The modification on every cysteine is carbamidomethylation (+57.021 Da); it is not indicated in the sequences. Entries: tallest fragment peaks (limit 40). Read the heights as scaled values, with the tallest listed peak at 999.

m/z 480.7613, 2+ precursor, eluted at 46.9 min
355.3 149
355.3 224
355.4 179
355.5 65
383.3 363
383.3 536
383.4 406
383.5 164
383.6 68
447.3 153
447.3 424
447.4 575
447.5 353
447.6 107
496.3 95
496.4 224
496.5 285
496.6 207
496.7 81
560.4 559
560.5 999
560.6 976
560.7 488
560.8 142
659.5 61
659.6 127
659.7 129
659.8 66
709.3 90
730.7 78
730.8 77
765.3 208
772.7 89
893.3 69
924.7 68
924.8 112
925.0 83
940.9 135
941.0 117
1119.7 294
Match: ETAVIWNK [90%]
Mass error: +0.4 ppm | Intensity explained: 27% | Bonds covered: 4 of 7 | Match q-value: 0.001
What each peak is:
355.3 149 n/a
355.3 224 n/a
355.4 179 n/a
355.5 65 n/a
383.3 363 n/a
383.3 536 b4-H2O
383.4 406 n/a
383.5 164 n/a
383.6 68 n/a
447.3 153 n/a
447.3 424 n/a
447.4 575 y3
447.5 353 n/a
447.6 107 n/a
496.3 95 n/a
496.4 224 n/a
496.5 285 b5-H2O
496.6 207 n/a
496.7 81 n/a
560.4 559 n/a
560.5 999 y4
560.6 976 n/a
560.7 488 n/a
560.8 142 n/a
659.5 61 n/a
659.6 127 n/a
659.7 129 y5
659.8 66 n/a
709.3 90 n/a
730.7 78 y6
730.8 77 n/a
765.3 208 n/a
772.7 89 n/a
893.3 69 n/a
924.7 68 n/a
924.8 112 n/a
925.0 83 n/a
940.9 135 n/a
941.0 117 n/a
1119.7 294 n/a

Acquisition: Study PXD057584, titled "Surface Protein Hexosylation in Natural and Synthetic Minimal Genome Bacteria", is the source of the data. The study covers Mycoplasmoides genitalium G37 and Mycoplasma mycoides subsp. capri str. GM12. Conditions of this sample: strain: JCVI-Syn3A; material: membrane-enriched cell fraction; genotype: synthetic minimal genome; medium: SP4 medium with 3 mg/mL maltose; time: stationary phase; extract: trypsin/Lys-C digest, C18 cleanup. Protease used: trypsin. What were the spectra measured on? LTQ Orbitrap Velos Pro. MS2 resolution: low (0.5 m/z tolerance).